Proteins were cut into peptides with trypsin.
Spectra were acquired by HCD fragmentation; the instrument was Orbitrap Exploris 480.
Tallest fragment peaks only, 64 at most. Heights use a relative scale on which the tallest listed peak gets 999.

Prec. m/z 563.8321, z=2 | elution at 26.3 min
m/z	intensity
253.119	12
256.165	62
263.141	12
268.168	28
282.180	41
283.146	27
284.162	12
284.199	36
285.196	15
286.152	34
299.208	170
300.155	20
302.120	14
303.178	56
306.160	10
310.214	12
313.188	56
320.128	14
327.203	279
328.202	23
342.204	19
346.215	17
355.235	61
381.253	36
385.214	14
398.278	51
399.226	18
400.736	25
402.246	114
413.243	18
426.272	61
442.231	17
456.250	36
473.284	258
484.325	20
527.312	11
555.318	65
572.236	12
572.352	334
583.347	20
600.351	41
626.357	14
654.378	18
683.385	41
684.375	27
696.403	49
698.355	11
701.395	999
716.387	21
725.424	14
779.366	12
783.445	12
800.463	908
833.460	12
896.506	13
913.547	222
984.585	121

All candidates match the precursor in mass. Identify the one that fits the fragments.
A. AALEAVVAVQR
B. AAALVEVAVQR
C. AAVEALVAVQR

B. Per candidate, the matched b and y ions number 11 for A, 14 for B and 9 for C.

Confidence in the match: near certain, 99%
Marked peaks: 256.165 is AAL internal | 284.199 is ALV internal | 286.152 is y2-NH3 | 299.208 is a4 | 300.155 is EVA internal | 303.178 is y2 | 327.203 is b4 | 342.204 is LVE internal | 355.235 is AALV internal | 398.278 is a5 | 399.226 is VEVA internal | 400.736 is y7(2+) | 402.246 is y3 | 413.243 is ALVE internal | 426.272 is b5 | 473.284 is y4 | 555.318 is b6 | 572.352 is y5 | 654.378 is b7 | 683.385 is y6-H2O | 684.375 is y6-NH3 | 701.395 is y6 | 725.424 is b8 | 783.445 is y7-NH3 | 800.463 is y7 | 913.547 is y8 | 984.585 is y9